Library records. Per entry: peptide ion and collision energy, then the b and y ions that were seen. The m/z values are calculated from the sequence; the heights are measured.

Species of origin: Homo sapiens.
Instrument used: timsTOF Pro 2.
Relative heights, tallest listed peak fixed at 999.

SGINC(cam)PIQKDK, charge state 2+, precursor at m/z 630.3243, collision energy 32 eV
372.188, 999 <b4>
390.235, 850 <y3>
532.218, 719 <b5>
631.377, 377 <y5>
728.430, 473 <y6>
870.414, 175 <b8>
888.461, 701 <y7>
1002.504, 508 <y8>
1113.536, 193 <b10>
1115.588, 88 <y9>

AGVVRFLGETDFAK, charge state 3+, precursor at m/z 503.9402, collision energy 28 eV
365.218, 357 <y3>
480.245, 217 <y4>
483.304, 237 <b5>
581.293, 243 <y5>
592.309, 308 <y10++>
630.372, 152 <b6>
641.843, 863 <y11++>
682.354, 260 <b13++>
691.377, 509 <y12++>
710.336, 227 <y6>
719.888, 999 <y13++>
743.456, 195 <b7>
767.357, 363 <y7>
800.478, 208 <b8>
880.441, 272 <y8>
929.520, 71 <b9>
1027.510, 81 <y9>
1292.663, 162 <b12>

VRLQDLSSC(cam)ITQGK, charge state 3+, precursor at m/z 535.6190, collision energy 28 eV
306.677, 579 <b5++>
332.193, 999 <y3>
363.219, 398 <b6++>
369.261, 239 <b3>
397.197, 641 <y7++>
406.735, 610 <b7++>
433.241, 774 <y4>
450.251, 84 <b8++>
497.255, 371 <y9++>
497.319, 579 <b4>
530.266, 623 <b9++>
546.325, 738 <y5>
612.346, 955 <b5>
701.361, 296 <b12++>
706.355, 884 <y6>
725.430, 398 <b6>
793.387, 535 <y7>
812.462, 358 <b7>
880.419, 500 <y8>
899.495, 270 <b8>
993.503, 314 <y9>
1059.525, 234 <b9>
1172.609, 124 <b10>

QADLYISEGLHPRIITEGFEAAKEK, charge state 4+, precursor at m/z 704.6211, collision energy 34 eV
276.155, 233 <y2>
315.130, 233 <b3>
338.187, 61 <y6++>
404.250, 412 <y3>
411.721, 265 <y7++>
428.214, 292 <b4>
440.232, 229 <y8++>
475.287, 401 <y4>
504.753, 458 <y9++>
546.325, 564 <y5>
555.277, 220 <y10++>
591.277, 410 <b5>
611.819, 213 <y11++>
614.304, 378 <b11++>
668.361, 274 <y12++>
675.367, 163 <y6>
704.361, 276 <b6>
746.412, 195 <y13++>
794.938, 702 <y14++>
797.423, 999 <b14++>
822.436, 111 <y7>
863.468, 945 <y15++>
879.457, 236 <y8>
904.489, 159 <b16++>
920.010, 224 <y16++>
948.521, 385 <y17++>
969.010, 227 <b17++>
977.457, 134 <b9>
1008.500, 125 <y9>
1013.042, 387 <y18++>
1056.558, 609 <y19++>
1109.547, 77 <y10>
1113.100, 260 <y20++>
1171.095, 186 <b21++>
1222.631, 154 <y11>
1480.754, 66 <b13>

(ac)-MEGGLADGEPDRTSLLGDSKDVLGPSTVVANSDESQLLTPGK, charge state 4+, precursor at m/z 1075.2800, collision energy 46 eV
301.187, 764 <y3>
402.235, 590 <y4>
417.144, 992 <b4>
515.319, 248 <y5>
530.228, 999 <b5>
628.403, 530 <y6>
644.823, 697 <y12++>
779.410, 697 <y15++>
842.896, 456 <b16++>
843.493, 516 <y8>
1143.531, 583 <b22++>
1174.595, 644 <y11>
1200.073, 610 <b23++>
1228.584, 416 <b24++>
1277.110, 436 <b25++>
1288.638, 456 <y12>
1359.675, 181 <y13>
1371.150, 543 <b27++>
1420.685, 704 <b28++>
1458.617, 516 <b14>
1470.219, 691 <b29++>
1663.788, 60 <b33++>
1684.785, 463 <b16>

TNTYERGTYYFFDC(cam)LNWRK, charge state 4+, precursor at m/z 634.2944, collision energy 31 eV
489.293, 331 <y3>
496.243, 821 <y7++>
569.777, 999 <y8++>
603.336, 458 <y4>
643.311, 751 <y9++>
716.420, 280 <y5>
724.843, 439 <y10++>
765.353, 57 <b6>
806.374, 846 <y11++>
822.374, 445 <b7>
876.451, 465 <y6>
923.422, 420 <b8>
991.478, 407 <y7>
1086.485, 115 <b9>
1138.546, 159 <y8>
1285.615, 344 <y9>

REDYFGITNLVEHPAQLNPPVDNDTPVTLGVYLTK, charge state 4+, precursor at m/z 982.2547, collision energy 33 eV
248.160, 340 <y2>
361.245, 468 <y3>
447.768, 448 <y8++>
524.308, 281 <y4>
545.829, 999 <y10++>
596.353, 375 <y11++>
623.376, 267 <y5>
680.398, 486 <y6>
710.888, 316 <y13++>
768.401, 389 <y14++>
793.482, 35 <y7>
836.410, 243 <b14++>
894.529, 444 <y8>
914.988, 597 <y17++>
935.958, 337 <b16++>
1049.521, 409 <b18++>
1090.651, 288 <y10>
1092.581, 225 <y20++>
1191.698, 38 <y11>
1196.108, 219 <b21++>
1253.622, 222 <b22++>
1368.157, 45 <b24++>
1418.680, 302 <b25++>
1420.768, 149 <y13>

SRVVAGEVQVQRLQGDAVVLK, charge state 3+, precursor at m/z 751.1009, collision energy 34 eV
244.140, 709 <b2>
359.265, 617 <y3>
529.371, 611 <y5>
699.378, 611 <b7>
798.447, 284 <b8>
841.483, 666 <y15++>
861.966, 542 <b16++>
897.484, 530 <b17++>
926.505, 462 <b9>
947.019, 999 <b18++>
955.047, 456 <y18++>
996.553, 173 <b19++>
1053.095, 500 <b20++>

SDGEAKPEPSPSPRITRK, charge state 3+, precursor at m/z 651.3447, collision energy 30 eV
260.088, 513 <b3>
389.130, 376 <b4>
569.838, 979 <y10++>
588.262, 441 <b6>
634.359, 733 <y11++>
682.886, 811 <y12++>
782.452, 999 <y14++>
814.358, 564 <b8>
875.484, 772 <y16++>